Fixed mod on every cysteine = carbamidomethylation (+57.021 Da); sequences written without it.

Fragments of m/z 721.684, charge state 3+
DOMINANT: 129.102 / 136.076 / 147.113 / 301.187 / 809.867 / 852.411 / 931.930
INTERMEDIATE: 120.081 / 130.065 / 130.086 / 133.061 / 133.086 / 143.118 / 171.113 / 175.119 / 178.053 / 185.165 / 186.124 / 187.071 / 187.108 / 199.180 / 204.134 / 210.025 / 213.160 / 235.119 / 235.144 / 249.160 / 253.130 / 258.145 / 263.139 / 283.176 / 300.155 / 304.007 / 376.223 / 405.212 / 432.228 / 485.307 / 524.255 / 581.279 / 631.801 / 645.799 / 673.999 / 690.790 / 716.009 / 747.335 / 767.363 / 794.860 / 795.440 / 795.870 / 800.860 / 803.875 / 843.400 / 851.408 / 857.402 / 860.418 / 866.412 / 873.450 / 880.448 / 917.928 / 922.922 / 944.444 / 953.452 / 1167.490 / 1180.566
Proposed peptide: SGLGELILPENEPGSSIMPGK with a calcium ion in place of two protons (+37.947 Da) (unlocalised), 90%
Neutral mass: 2162.030 Da
Ion assignments:
mz,ion
301.187,y3
147.113,y1
129.102,y1-H2O
204.134,y2
953.452,y18++
690.790,y13++
130.086,y1-NH3
873.450,y9
860.418,y16++
283.176,y3-H2O
803.875,y15++
258.145,b3
432.228,y4
747.335,y14++
716.009,p-NH3+++
944.444,y18-H2O++
186.124,y2-H2O
187.108,y2-NH3
300.155,int LGE
851.408,y16-H2O++

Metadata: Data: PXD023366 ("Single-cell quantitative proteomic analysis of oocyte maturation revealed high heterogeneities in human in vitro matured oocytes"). Sample species: Homo sapiens. Sample conditions: material: oocyte (single cell); time: metaphase II; treatment: in vitro maturation. Proteolysis was carried out with trypsin. Fragmentation was carried out by HCD, with Q Exactive HF as the instrument.